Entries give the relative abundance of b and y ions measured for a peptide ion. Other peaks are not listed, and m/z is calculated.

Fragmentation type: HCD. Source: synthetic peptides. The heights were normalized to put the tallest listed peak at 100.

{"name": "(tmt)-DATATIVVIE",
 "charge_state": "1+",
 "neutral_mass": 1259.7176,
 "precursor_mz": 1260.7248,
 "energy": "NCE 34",
 "ions": [[345.197,16,"b1"],[416.234,14,"b2"],[517.282,29,"b3"],[588.319,42,"b4"],[689.367,100,"b5"],[802.451,83,"b6"],[901.519,93,"b7"],[1000.588,43,"b8"],[1113.672,9,"b9"]]}

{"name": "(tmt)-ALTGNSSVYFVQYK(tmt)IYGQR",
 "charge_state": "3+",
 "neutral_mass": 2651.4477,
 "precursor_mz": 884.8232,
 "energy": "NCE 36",
 "ions": [[175.119,100,"y1"],[301.207,79,"b1"],[303.178,8,"y2"],[360.199,22,"y3"],[414.291,56,"b2"],[497.306,18,"y6 2+"],[515.339,30,"b3"],[523.262,45,"y4"],[572.361,17,"b4"],[578.837,16,"y7 2+"],[636.346,31,"y5"],[642.867,26,"y8 2+"],[686.403,35,"b5"],[692.401,33,"y9 2+"],[765.935,22,"y10 2+"],[773.435,26,"b6"],[847.467,36,"y11 2+"],[860.468,80,"b7"],[940.517,16,"y13 2+"],[959.536,98,"b8"],[984.033,26,"y14 2+"],[993.604,38,"y6"],[1009.062,33,"b14 2+"],[1069.565,25,"y16 2+"],[1120.089,45,"y17 2+"],[1122.599,70,"b9"],[1156.668,36,"y7"],[1176.631,40,"y18 2+"],[1239.675,63,"b18 2+"],[1269.668,36,"b10"],[1284.726,71,"y8"],[1368.736,21,"b11"],[1383.795,43,"y9"],[1530.863,43,"y10"],[1693.926,28,"y11"]]}

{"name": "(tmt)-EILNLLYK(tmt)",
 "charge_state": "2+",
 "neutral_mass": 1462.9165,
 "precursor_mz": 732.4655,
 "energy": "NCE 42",
 "ions": [[359.213,100,"b1"],[376.276,45,"y1"],[472.297,56,"b2"],[539.339,44,"y2"],[585.381,30,"b3"],[652.423,25,"y3"],[699.424,55,"b4"],[765.507,12,"y4"],[812.508,32,"b5"],[879.550,11,"y5"],[925.592,14,"b6"],[992.634,9,"y6"],[1088.655,3,"b7"],[1105.718,4,"y7"]]}

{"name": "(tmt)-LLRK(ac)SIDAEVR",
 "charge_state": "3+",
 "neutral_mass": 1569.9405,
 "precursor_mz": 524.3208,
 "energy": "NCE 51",
 "ions": [[175.119,98,"y1"],[274.187,100,"y2"],[306.723,6,"b3 2+"],[343.254,61,"b1"],[391.776,4,"b4 2+"],[435.292,11,"b5 2+"],[456.338,26,"b2"],[474.267,52,"y4"],[549.348,67,"b7 2+"],[589.294,17,"y5"],[612.439,40,"b3"],[702.378,4,"y6"],[789.410,12,"y7"],[869.577,4,"b5"],[959.516,5,"y8"],[1097.688,5,"b7"]]}

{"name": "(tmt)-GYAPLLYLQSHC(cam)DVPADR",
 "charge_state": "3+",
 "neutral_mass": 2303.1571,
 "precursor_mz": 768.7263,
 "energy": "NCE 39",
 "ions": [[175.119,54,"y1"],[287.192,7,"b1"],[361.183,3,"y3"],[450.255,18,"b2"],[458.236,44,"y4"],[485.214,13,"y8 2+"],[521.292,70,"b3"],[528.730,5,"y9 2+"],[557.304,63,"y5"],[618.345,11,"b4"],[672.331,17,"y6"],[731.429,100,"b5"],[832.362,32,"y7"],[844.513,80,"b6"],[874.437,11,"b13 2+"],[969.421,17,"y8"],[1007.576,30,"b7"],[1056.453,25,"y9"],[1120.660,7,"b8"],[1184.511,10,"y10"],[1248.719,4,"b9"],[1297.595,8,"y11"],[1335.751,3,"b10"],[1460.659,4,"y12"]]}

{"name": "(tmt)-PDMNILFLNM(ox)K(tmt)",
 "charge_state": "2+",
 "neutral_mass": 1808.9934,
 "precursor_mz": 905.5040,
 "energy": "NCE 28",
 "ions": [[376.276,32,"y1"],[442.250,100,"b2"],[523.311,10,"y2"],[573.290,12,"b3"],[637.354,21,"y3"],[687.333,17,"b4"],[750.438,14,"y4"],[800.417,37,"b5"],[897.507,97,"y5"],[913.501,41,"b6"],[1010.591,17,"y6"],[1060.570,18,"b7"],[1173.654,18,"b8"],[1237.718,6,"y8"],[1287.697,11,"b9"],[1368.758,17,"y9"]]}

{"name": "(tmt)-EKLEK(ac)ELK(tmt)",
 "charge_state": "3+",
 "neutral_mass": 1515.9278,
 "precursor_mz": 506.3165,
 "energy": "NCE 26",
 "ions": [[245.184,2,"y2 2+"],[300.700,7,"b3 2+"],[309.705,2,"y3 2+"],[365.221,3,"b4 2+"],[376.276,100,"y1"],[394.758,33,"y4 2+"],[450.274,38,"b5 2+"],[459.279,5,"y5 2+"],[487.308,35,"b2"],[489.360,93,"y2"],[514.795,29,"b6 2+"],[515.821,7,"y6 2+"],[571.337,6,"b7 2+"],[600.392,34,"b3"],[618.402,68,"y3"],[729.434,30,"b4"],[788.508,22,"y4"],[899.540,4,"b5"],[917.551,5,"y5"],[1028.583,4,"b6"]]}

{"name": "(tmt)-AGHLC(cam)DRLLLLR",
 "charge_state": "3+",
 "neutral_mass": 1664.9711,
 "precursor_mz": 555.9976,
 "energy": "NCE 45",
 "ions": [[175.119,100,"y1"],[248.147,14,"b3 2+"],[288.203,9,"y2"],[301.207,17,"b1"],[304.690,3,"b4 2+"],[358.229,41,"b2"],[384.705,3,"b5 2+"],[392.282,6,"y6 2+"],[401.287,10,"y3"],[442.218,4,"b6 2+"],[495.288,46,"b3"],[514.371,12,"y4"],[520.269,20,"b7 2+"],[529.811,2,"y8 2+"],[576.811,7,"b8 2+"],[608.372,11,"b4"],[627.455,15,"y5"],[633.353,12,"b9 2+"],[654.882,2,"y10 2+"],[746.437,3,"b11 2+"],[883.429,4,"b6"]]}